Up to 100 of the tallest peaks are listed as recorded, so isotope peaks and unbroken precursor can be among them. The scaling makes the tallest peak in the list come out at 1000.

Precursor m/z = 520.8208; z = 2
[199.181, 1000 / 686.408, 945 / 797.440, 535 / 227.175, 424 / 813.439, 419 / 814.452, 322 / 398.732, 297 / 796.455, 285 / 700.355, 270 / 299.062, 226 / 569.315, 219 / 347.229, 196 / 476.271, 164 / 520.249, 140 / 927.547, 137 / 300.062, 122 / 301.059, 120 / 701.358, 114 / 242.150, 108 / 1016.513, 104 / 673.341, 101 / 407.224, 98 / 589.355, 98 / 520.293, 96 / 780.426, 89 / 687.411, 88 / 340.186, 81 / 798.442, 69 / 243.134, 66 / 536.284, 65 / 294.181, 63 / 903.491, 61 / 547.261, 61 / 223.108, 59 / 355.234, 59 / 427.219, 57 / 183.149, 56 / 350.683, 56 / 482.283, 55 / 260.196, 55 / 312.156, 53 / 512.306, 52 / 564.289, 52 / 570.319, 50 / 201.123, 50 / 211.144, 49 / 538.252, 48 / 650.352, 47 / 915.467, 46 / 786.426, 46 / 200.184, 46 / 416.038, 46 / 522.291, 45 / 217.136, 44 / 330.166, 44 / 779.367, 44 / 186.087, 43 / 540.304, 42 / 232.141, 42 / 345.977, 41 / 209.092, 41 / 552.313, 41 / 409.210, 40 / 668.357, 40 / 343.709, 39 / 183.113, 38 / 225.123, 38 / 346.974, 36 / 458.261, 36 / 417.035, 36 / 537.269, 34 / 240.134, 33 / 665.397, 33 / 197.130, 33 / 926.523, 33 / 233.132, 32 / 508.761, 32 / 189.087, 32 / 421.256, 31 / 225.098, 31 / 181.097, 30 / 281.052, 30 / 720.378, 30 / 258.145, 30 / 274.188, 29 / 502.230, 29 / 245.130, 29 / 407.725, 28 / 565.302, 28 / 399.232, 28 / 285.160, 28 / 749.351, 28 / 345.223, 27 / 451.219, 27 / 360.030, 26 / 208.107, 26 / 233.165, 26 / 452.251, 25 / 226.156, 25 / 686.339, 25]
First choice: IIQPLESLK [very strong]
PTMs: none
Formula: C48H85N11O14
Calculated monoisotopic mass: 1039.6277 Da
Mass error: -0.7 ppm
Explained intensity: 54%
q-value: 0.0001
Protein's organism: Chlorobaculum tepidum
Neutral mass: 1039.627 Da
Order not shown by the fragments: L8-K9
Explained peaks: 183.11 int(SL-H2O), 183.15 int(PL-CO), 199.18 a2, 200.18 a2 iso1, 201.12 int(SL), 211.14 int(PL), 225.12 int(LE-H2O), 227.18 b2, 242.15 int(IQ), 243.13 int(LE), 260.20 y2, 312.16 int(LES-H2O), 330.17 int(LES), 340.19 int(PLE), 343.71 y6^2, 347.23 y3, 355.23 b3, 398.73 y7-H2O^2, 399.23 y7-H2O^2 iso1, 427.22 int(PLES), 458.26 y4-H2O, 476.27 y4, 512.31 precursor-NH3^2, 540.30 int(PLESL), 589.36 y5, 686.41 y6, 687.41 y6 iso1, 796.46 y7-H2O, 797.44 y7-NH3, 798.44 y7-NH3 iso1, 927.55 y8
Another precursor seems to contribute: STVGTVTEIHDFVR, charge 3, m/z 520.94; its peaks: 189.09 b2, 274.19 y2, 421.26 y3, 536.28 y4, 673.34 y5, 786.43 y6, 915.47 y7, 1016.51 y8

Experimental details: Sample species: Chlorobaculum tepidum TLS. Conditions of this sample: material: whole cell lysate; time: 40 hours post incubation. Peptides were generated by digestion with trypsin. Ions fragmented via HCD.